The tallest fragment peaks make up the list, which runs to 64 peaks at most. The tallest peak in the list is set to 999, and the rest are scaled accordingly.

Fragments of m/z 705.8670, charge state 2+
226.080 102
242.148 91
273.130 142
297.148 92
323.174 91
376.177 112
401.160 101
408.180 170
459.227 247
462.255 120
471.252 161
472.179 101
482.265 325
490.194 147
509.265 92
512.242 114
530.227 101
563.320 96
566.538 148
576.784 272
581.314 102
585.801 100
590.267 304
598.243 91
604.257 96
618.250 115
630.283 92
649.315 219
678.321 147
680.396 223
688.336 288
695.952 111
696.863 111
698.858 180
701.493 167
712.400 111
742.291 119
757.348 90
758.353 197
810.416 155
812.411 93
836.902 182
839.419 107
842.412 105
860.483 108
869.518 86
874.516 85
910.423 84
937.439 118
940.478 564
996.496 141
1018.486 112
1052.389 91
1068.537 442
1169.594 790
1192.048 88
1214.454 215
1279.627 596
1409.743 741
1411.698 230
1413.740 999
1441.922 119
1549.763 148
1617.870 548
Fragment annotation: 482.27 (y4) | 680.40 (y6) | 940.48 (y8) | 1068.54 (y9) | 1169.59 (y10) | 649.32 (y11++) | 242.15 (b2) | 471.25 (b4) | 563.32 (y5-H2O) | 576.78 (y10-NH3++) | 1279.63 (y11-H2O) | 812.41 (b7-H2O) | 696.86 (precursor-H2O++) | 459.23 (internal MEVV) | 490.19 (internal TQME)
Suggested sequence: IQTQMEVVSTFK
How sure: firm
Chemical formula: C62H103N15O20S
Protein match: Calcium-transporting ATPase (Atp2b3, A2ALL9)
Neutral mass: 1409.719 Da
Order not fixed by the main ion series: M5-E6, S9-K12

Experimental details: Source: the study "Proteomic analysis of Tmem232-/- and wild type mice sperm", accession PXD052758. Species sampled: Mus musculus. Conditions of this sample: material: sperm from caudal epididymis; time: 8 weeks old; multiplexed genotypes: Tmem232 knockout and wild type. The protease here was trypsin. The instrument was timsTOF Pro. Multiply charged fragments may be listed at their singly charged m/z, since the data were charge-deconvoluted.